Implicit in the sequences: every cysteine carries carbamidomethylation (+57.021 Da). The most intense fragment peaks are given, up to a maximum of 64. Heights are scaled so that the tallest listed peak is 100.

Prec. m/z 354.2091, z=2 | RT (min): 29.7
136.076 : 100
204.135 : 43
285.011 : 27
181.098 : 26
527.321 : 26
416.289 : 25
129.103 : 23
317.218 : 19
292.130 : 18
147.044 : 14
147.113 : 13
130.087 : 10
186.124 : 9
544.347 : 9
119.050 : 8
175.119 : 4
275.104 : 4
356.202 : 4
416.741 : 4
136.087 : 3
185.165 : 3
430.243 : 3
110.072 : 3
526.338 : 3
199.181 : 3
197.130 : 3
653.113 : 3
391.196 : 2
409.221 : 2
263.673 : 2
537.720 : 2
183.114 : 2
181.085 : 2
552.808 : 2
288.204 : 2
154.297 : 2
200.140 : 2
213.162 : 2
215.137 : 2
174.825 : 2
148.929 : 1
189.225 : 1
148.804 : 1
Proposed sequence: YQVIGK
Chance of being right: 99%
Not ruled out: -
Theoretical neutral mass: 706.4014 Da
Mass error: +3.2 ppm
Bonds covered: 5 of 5
Protein match: Endonuclease G, mitochondrial (ENDOG, Q14249)
Position in protein: 215-220
Measured neutral mass: 706.404 Da
Explained peaks: 136.08 (immonium Y); 204.14 (y(2)); 527.32 (y(5)-NH3); 416.29 (y(4)); 129.10 (y(1)-H2O); 317.22 (y(3)); 292.13 (b(2)); 147.11 (y(1)); 130.09 (y(1)-NH3); 186.12 (y(2)-H2O); 544.35 (y(5)); 275.10 (b(2)-NH3); 185.17 (int. VI-CO); 391.20 (b(3)); 213.16 (int. VI)

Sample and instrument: The sample analysed here came from Homo sapiens. Enzyme: trypsin. These are HCD spectra.